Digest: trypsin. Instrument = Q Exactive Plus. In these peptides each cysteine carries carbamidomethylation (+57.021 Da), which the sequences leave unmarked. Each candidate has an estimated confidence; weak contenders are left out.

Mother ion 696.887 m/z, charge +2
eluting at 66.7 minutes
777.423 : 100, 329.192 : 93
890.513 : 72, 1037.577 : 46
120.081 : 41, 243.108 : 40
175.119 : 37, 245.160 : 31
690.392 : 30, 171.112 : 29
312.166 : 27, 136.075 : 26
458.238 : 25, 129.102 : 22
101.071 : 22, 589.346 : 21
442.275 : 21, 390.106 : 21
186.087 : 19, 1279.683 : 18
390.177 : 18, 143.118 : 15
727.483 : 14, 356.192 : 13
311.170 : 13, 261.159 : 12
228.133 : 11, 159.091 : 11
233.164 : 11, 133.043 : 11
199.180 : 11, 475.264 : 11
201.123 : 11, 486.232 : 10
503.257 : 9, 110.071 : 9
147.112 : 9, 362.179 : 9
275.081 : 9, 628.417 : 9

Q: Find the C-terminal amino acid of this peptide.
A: It is arginine (R).

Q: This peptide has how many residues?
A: 13 residues.

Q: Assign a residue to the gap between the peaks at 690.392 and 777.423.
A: Delta = 87.031; match: serine (S) (residue mass 87.032).

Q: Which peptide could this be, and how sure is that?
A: IGGQFLSTFLPGR
ID confidence: 99%
Alternative assignments: none found

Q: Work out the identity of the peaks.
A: 777.423 -> y7, 329.192 -> y3, 890.513 -> y8, 1037.577 -> y9, 120.081 -> imm F, 243.108 -> int. GGQ, 175.119 -> y1, 690.392 -> y6, 171.112 -> b2, 312.166 -> y3-NH3, 101.071 -> imm Q, 589.346 -> y5, 442.275 -> y4, 186.087 -> int. GQ, 1279.683 -> y12, 390.177 -> int. GGQF, 143.118 -> a2, 356.192 -> b4, 261.159 -> int. FL, 228.133 -> b3, 233.164 -> int. FL-CO, 475.264 -> a5, 201.123 -> int. LS, 486.232 -> b5-NH3, 503.257 -> b5

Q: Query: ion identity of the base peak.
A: You are looking at y7 at m/z 777.423, which corresponds to the last 7 residues (STFLPGR), charge 1+.

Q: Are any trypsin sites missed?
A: No missed cleavages.

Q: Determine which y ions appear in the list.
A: y1, y3, y4, y5, y6, y7, y8, y9 and y12.